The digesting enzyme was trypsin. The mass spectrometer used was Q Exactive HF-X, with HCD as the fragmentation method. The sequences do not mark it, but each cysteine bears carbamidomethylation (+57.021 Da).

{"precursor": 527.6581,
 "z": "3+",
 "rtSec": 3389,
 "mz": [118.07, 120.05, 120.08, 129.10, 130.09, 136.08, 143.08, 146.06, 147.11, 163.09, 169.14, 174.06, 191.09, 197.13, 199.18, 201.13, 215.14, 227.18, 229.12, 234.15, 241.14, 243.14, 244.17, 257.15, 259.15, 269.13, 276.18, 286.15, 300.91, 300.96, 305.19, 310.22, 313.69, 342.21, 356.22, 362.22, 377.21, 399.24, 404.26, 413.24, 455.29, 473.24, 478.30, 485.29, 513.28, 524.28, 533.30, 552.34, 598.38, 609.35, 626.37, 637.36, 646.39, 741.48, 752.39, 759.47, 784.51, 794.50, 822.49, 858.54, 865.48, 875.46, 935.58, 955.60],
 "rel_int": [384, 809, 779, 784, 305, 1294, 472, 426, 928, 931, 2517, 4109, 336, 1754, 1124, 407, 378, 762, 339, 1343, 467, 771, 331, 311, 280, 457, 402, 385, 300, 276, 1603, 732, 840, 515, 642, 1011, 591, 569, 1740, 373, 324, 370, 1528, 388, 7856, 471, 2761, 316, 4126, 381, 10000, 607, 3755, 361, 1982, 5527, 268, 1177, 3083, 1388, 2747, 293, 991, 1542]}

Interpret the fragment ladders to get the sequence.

The precursor's neutral mass is 1579.952 Da, given m/z 527.6581 and charge 3+.

The y ions, taken from the C-terminus, build up from water plus a proton (19.018):
y1 147.11: +128.09 = K
y2 234.15: +87.04 = S
y3 305.19: +71.04 = A
y4 404.26: +99.07 = V
y5 533.30: +129.04 = E
y6 646.39: +113.09 = L/I
y7 759.47: +113.08 = L/I
y8 858.54: +99.07 = V
y9 955.60: +97.06 = P
What is left from the last y ion to MH+: 625.36 = a stretch of undetermined residues

b ladder, starting at 1.007 for a proton, read from the N-terminus:
b? 399.24: +398.23 = a stretch of undetermined residues
b? 513.28: +114.04 = N
b? 626.37: +113.09 = L/I
b? 822.49: +196.12 = a gap consistent with P + V
b? 935.58: +113.09 = L/I

Putting the steps together: [398.23 Da]NLPVLLEVASK. This is not a full sequence. L is written for L/I.

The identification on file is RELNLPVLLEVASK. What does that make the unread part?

- REL: calculated 398.228, observed 398.23
Calculated mass 1579.930 Da; observed 1579.952 Da.

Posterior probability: 99%
Peak identities:
y1-H2O 129.10
y1-NH3 130.09
y1 147.11
internal PV-CO 169.14
internal PV 197.13
internal LL-CO 199.18
internal EV-CO 201.13
internal EL-CO 215.14
internal LL 227.18
internal EV 229.12
y2 234.15
internal EL 243.14
b4^2 257.15
b2-NH3 269.13
y3 305.19
internal LPV 310.22
b5^2 313.69
internal LEV 342.21
internal LLE 356.22
b6^2 362.22
b3 399.24
y4 404.26
internal LEVA 413.24
internal VLLE 455.29
y9^2 478.30
a4 485.29
b4 513.28
y5 533.30
internal PVLLE 552.34
a5 598.38
b5-NH3 609.35
b5 626.37
y6 646.39
y7 759.47
a7 794.50
b7 822.49
y8 858.54
b8 935.58
y9 955.60